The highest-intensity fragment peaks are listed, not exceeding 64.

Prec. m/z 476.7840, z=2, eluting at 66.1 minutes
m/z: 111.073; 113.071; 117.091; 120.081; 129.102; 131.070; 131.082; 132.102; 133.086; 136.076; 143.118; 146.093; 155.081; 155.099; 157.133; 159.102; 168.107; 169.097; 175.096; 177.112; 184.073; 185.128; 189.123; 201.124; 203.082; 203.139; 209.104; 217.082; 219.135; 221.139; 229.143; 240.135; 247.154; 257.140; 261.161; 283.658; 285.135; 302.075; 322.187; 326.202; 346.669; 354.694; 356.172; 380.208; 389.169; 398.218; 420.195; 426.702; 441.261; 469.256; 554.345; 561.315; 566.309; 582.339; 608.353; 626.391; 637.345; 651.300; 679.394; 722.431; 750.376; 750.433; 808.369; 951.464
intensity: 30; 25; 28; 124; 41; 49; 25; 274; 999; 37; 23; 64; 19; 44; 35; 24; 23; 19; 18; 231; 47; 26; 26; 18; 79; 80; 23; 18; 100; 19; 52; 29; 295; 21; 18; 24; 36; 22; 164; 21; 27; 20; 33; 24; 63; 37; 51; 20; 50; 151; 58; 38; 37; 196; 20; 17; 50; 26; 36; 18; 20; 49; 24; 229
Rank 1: LAHFLPAAL
Est. probability: 99%
Modifications: none; Precursor error: -0.8 ppm; Protein match: Leukotriene C4 synthase (LTC4S, Q16873); Protein positions: 127-135; Protein's organism: Homo sapiens
Fragment annotation:
120.081 → immonium F
132.102 → y1
157.133 → a2
185.128 → b2
203.139 → y2
240.135 → internal-PAA
322.187 → b3
356.172 → internal-AHF
398.218 → internal-HFL
441.261 → a4
469.256 → b4
554.345 → a5
582.339 → b5
679.394 → b6
722.431 → a7
750.433 → b7

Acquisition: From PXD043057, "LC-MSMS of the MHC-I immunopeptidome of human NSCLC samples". The sample was obtained from Homo sapiens. Experimental condition: material: lung tumor tissue; clinical group: non-small cell lung carcinoma; extract: MHC class I immunoprecipitation (W6/32), eluted peptides. Proteolytic digestion was not part of the sample preparation. Spectrometer: orbitrap.